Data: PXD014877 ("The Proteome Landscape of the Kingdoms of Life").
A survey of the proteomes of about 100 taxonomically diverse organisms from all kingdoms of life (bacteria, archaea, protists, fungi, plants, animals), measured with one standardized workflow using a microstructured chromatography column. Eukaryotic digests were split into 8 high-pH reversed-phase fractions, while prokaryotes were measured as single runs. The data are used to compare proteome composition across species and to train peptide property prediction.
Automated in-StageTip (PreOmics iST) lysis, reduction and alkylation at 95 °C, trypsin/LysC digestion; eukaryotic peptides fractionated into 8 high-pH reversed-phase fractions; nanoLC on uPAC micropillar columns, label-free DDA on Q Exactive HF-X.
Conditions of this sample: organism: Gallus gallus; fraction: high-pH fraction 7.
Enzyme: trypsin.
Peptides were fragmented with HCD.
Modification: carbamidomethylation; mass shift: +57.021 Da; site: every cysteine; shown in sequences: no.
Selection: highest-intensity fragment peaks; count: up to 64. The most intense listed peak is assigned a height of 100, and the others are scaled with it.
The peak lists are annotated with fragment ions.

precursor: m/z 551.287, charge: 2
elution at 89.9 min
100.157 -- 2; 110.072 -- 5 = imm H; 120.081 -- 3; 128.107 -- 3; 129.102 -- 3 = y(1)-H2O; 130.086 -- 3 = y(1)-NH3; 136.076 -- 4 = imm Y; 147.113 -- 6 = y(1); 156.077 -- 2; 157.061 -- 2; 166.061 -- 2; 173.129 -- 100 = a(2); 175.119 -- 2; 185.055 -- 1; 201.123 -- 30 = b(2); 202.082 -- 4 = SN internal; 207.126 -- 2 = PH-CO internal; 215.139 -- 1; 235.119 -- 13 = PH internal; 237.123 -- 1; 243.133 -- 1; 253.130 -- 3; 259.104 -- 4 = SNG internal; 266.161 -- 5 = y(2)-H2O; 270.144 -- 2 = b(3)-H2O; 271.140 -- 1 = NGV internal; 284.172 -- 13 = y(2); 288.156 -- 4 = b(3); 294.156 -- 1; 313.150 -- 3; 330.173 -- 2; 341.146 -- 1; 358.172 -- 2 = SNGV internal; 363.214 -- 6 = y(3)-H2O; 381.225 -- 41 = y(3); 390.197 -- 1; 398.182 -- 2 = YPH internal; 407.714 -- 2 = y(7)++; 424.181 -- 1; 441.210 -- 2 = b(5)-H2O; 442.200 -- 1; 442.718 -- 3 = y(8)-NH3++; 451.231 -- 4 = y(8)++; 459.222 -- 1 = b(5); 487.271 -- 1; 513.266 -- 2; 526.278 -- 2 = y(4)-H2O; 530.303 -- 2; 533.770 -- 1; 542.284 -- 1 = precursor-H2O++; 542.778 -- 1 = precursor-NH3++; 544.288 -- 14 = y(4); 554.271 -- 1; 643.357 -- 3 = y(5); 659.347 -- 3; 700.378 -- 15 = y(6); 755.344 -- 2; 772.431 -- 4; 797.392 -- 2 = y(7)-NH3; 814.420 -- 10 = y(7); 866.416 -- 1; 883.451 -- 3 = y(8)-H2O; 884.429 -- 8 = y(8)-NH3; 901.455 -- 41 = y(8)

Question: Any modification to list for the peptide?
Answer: No.

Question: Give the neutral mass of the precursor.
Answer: A neutral mass of 1100.559 Da follows from (m/z − 1.00728) × 2.

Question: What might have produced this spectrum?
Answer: SLSNGVYPHK
P(correct): 0.99

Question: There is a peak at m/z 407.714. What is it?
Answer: The identity of the m/z 407.714 peak is y(7)++: the last 7 residues (NGVYPHK), charge 2+.

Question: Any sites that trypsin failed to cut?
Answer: None present.

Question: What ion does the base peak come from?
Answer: The peak at m/z 173.129 comes from a(2), that is, the first 2 residues (SL), charge 1+, minus CO.